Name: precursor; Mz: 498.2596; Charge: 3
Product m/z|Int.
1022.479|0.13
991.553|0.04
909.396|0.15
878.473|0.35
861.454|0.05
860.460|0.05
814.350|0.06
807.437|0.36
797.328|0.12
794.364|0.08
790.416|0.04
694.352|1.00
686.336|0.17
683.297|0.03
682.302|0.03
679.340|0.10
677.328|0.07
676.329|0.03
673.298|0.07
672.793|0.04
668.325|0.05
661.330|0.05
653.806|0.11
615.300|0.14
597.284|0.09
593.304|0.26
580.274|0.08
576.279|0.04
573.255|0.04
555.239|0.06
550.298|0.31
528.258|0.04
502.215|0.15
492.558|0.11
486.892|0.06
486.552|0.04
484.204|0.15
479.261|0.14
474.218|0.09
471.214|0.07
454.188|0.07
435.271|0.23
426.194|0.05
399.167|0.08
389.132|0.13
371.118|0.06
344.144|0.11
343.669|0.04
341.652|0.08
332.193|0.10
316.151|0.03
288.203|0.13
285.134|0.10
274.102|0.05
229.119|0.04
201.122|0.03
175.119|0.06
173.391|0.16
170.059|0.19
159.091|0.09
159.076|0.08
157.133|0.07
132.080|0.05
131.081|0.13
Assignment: SADDLLAITNFGQK (confidence 99%)
Chemical formula: C65H105N17O23; Monoisotopic mass: 1491.7569 Da; Error: +0.0 ppm; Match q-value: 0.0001; Measured neutral mass: 1491.757 Da; Order taken from the database: S1-A2, G12-K14
Fragment matches: 131.081 (a2) | 159.076 (b2) | 201.122 (internal-DL-CO) | 229.119 (internal-DL) | 274.102 (b3) | 332.193 (y3) | 344.144 (internal-DDL) | 371.118 (b4-H2O) | 389.132 (b4) | 474.218 (a5) | 479.261 (y4) | 484.204 (b5-H2O) | 502.215 (b5) | 576.279 (y5-NH3) | 593.304 (y5) | 597.284 (b6-H2O) | 615.300 (b6) | 668.325 (b7-H2O) | 677.328 (y6-NH3) | 686.336 (b7) | 694.352 (y6) | 790.416 (y7-NH3) | 807.437 (y7) | 860.460 (y8-H2O) | 861.454 (y8-NH3) | 878.473 (y8) | 991.553 (y9)

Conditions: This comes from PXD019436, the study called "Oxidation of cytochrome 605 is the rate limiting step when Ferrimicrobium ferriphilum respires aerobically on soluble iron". The sample was sourced from Ferrimicrobium acidiphilum DSM 19497. Enzymatic digestion was performed using trypsin. Instrument: Orbitrap Fusion (fragmentation by HCD).